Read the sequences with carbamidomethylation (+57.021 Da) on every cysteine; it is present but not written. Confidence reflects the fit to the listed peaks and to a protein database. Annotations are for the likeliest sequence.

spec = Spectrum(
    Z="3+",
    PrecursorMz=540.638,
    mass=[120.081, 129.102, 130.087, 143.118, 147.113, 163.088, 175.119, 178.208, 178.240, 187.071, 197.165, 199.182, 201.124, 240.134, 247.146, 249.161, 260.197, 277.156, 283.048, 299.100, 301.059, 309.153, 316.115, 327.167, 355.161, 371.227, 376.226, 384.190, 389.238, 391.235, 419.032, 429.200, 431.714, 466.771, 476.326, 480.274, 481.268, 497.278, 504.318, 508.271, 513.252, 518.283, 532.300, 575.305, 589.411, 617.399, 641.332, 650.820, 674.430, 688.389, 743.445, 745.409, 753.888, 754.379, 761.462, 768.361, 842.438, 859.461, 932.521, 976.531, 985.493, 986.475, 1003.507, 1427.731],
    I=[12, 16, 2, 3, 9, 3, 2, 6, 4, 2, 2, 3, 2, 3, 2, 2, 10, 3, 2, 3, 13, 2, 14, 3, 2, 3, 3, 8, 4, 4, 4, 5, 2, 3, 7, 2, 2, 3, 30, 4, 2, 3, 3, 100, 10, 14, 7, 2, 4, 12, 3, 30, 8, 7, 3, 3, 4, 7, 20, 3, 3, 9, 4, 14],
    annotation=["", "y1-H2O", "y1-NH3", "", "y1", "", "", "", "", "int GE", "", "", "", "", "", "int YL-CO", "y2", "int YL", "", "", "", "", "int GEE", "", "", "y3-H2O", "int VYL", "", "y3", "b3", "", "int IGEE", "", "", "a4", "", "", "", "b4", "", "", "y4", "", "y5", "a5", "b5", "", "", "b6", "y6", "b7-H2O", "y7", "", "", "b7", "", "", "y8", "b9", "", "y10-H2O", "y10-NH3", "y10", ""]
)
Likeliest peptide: KVYLIGSNGIGEELK
Conf.: more likely than not, 75%
Lower-ranked matches: KVYLLGSNGIGEELK, less likely, 25%
The I/L forms fit the peaks equally well.
Measured neutral mass: 1618.892 Da

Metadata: The study covers Spodoptera frugiperda and Trichoplusia ni. Experimental condition: strain: High Five; material: cells; extract: tryptic peptides, high pH reversed-phase prefractionated; method: MaxQuant Andromeda peak list, HCD FTMS. Enzymatic digestion was performed using trypsin. Peaks come from MaxQuant's processed lists, in which most multiply charged fragments are given as 1+.